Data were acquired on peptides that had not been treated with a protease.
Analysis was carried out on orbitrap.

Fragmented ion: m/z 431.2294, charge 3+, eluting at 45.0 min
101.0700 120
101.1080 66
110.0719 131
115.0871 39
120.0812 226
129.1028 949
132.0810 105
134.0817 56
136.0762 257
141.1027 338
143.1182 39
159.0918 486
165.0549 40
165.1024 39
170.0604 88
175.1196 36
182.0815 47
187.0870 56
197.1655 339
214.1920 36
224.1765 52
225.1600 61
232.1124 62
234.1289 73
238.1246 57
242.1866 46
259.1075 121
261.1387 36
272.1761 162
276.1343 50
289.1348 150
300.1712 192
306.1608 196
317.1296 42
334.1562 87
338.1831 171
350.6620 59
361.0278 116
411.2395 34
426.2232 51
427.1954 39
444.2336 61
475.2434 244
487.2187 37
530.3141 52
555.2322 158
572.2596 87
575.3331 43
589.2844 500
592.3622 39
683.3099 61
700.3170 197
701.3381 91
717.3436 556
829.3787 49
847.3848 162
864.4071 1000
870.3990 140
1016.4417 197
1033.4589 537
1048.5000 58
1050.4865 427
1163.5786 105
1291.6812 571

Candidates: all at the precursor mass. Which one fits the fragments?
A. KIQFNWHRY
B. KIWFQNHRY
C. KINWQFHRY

B - KIWFQNHRY. Per candidate, the matched b and y ions number 7 for A, 11 for B and 7 for C.

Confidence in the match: 0.99
Identified fragments: {"immonium Q": 101.0700, "a1": 101.1080, "immonium H": 110.0719, "immonium F": 120.0812, "immonium Y": 136.0762, "immonium W": 159.0918, "y1": 182.0815, "a2": 214.1920, "b2-H2O": 224.1765, "b2-NH3": 225.1600, "y3++": 238.1246, "b2": 242.1866, "internal IW-CO": 272.1761, "internal FQ": 276.1343, "internal IW": 300.1712, "internal WF-CO": 306.1608, "internal WF": 334.1562, "y2": 338.1831, "y5-NH3++": 350.6620, "b3-NH3": 411.2395, "y3": 475.2434, "y4-NH3": 572.2596, "b4": 575.3331, "y4": 589.2844, "y5-NH3": 700.3170, "y5": 717.3436, "y6-NH3": 847.3848, "y6": 864.4071, "y7-NH3": 1033.4589, "y7": 1050.4865, "y8": 1163.5786}